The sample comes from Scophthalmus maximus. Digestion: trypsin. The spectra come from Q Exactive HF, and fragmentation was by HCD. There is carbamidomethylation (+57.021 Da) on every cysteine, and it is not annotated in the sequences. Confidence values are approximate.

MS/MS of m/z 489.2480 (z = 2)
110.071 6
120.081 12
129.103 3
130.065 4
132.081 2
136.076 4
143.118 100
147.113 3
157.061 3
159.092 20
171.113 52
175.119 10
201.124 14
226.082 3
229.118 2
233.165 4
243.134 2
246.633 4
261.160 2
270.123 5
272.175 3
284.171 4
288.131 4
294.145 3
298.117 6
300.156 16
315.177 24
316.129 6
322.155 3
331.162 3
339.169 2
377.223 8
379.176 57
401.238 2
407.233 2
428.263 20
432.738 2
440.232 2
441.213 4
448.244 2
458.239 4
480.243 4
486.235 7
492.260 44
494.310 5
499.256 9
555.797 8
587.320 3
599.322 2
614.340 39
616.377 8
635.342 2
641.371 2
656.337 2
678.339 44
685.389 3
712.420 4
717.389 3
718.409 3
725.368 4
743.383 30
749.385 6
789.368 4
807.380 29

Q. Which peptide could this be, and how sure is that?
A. GLEWIGM[Oxidation]R
Certainty: confident, 99%

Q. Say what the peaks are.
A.
- a2, 143.118
- imm(W), 159.092
- b2, 171.113
- y1, 175.119
- internal LE, 243.134
- y4++, 246.633
- internal EW-H2O, 298.117
- b3, 300.156
- y3-CH4SO, 315.177
- internal EW, 316.129
- y2, 322.155
- y5-NH3++, 331.162
- y3, 379.176
- y4-CH4SO, 428.263
- a4, 458.239
- precursor-H2O++, 480.243
- b4, 486.235
- y4, 492.260
- b5, 599.322
- y5-CH4SO, 614.340
- b6, 656.337
- y5, 678.339
- y6-CH4SO, 743.383
- y6-H2O, 789.368
- y6, 807.380